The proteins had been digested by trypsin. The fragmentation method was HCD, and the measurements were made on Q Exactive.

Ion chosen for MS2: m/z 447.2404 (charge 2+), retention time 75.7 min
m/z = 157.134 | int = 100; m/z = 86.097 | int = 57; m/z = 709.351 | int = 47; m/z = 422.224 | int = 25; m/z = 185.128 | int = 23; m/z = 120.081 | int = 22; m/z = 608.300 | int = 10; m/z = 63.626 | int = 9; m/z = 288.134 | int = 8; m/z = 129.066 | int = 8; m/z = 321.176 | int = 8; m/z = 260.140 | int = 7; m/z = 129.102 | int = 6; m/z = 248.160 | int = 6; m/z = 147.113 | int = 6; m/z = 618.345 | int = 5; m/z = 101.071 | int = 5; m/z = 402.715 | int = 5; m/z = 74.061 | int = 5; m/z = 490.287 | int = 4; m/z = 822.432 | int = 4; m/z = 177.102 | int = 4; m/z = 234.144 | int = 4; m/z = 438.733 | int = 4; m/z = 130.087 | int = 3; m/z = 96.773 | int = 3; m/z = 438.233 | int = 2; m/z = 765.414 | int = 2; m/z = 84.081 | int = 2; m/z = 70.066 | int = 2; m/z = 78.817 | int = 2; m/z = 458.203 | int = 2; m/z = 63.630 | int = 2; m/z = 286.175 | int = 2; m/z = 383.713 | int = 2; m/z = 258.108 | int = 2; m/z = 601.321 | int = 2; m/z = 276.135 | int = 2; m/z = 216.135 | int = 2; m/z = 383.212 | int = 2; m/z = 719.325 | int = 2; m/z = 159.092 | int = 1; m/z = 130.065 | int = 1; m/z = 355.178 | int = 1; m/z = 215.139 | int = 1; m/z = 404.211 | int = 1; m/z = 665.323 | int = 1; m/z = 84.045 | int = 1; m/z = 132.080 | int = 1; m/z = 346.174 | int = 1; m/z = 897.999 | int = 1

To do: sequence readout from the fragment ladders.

With a charge of 2+, the precursor at m/z 447.2404 amounts to 892.466 Da as a neutral molecule.

y ladder as read from the C-terminus, with water plus a proton (19.018) as the base:
y1 147.113: +128.095 = K
y2 234.144: +87.031 = S
y3 321.176: +87.032 = S
y4 422.224: +101.048 = T
y5 608.300: +186.076 = W
y6 709.351: +101.051 = T
y7 822.432: +113.081 = L/I
Intact peptide (MH+) less the final y ion: 71.04 = A

Series: b; read from: N-terminus; start: a proton (1.007):
b2 185.128: +184.121 = a gap (could be A + L/I, in either order)
b3 286.175: +101.047 = T

The match is the peptide AITWTSSK. Its calculated mass is 892.465 Da. The mass differences alone cannot distinguish L from I.

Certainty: 0.99
What each peak is:
| m/z | ion |
|---|---|
| 74.061 | Imm-T |
| 84.081 | Imm-K-NH3 |
| 86.097 | Imm-L/I |
| 129.102 | y1-H2O |
| 130.087 | y1-NH3 |
| 147.113 | y1 |
| 157.134 | a2 |
| 159.092 | Imm-W |
| 185.128 | b2 |
| 215.139 | int. IT |
| 216.135 | y2-H2O |
| 234.144 | y2 |
| 260.140 | int. TW-CO |
| 286.175 | b3 |
| 288.134 | int. TW |
| 321.176 | y3 |
| 346.174 | y6-H2O²⁺ |
| 355.178 | y6²⁺ |
| 402.715 | y7-H2O²⁺ |
| 404.211 | y4-H2O |
| 422.224 | y4 |
| 438.233 | p-H2O²⁺ |
| 608.300 | y5 |
| 709.351 | y6 |
| 822.432 | y7 |